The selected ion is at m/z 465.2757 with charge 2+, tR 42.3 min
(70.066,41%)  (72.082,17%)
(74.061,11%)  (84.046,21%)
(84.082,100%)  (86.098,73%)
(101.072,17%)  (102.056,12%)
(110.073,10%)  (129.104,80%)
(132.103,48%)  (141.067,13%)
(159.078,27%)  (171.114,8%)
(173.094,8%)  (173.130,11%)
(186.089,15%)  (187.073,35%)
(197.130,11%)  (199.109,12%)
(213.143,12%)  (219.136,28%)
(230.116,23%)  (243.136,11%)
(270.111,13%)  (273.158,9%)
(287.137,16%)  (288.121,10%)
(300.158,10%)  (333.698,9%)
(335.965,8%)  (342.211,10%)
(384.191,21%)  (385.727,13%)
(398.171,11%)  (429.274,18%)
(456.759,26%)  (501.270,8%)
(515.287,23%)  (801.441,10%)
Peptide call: KEDKPLSL (confidence 99%)
Formula: C41H72N10O14
Theoretical neutral mass: 928.5229 Da
Mass error: +14.9 ppm
Share of listed intensity explained: 45%
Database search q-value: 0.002
Species: Homo sapiens
Measured neutral mass: 928.537 Da
Order not shown by the fragments: E2-K4, P5-L6
Annotated peaks: 70.066 imm(P) | 84.046 imm(E-H2O) | 84.082 imm(K-NH3) | 86.098 imm(L/I) | 102.056 imm(E) | 132.103 y1 | 219.136 y2 | 429.274 y4 | 456.759 p-NH3^2 | 501.270 b4 | 801.441 y7

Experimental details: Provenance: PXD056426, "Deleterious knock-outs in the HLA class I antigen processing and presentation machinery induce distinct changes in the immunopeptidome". In terms of species, the sample is from Homo sapiens. The peptides were analyzed without enzymatic digestion. Instrument: Q Exactive HF (fragmentation by HCD).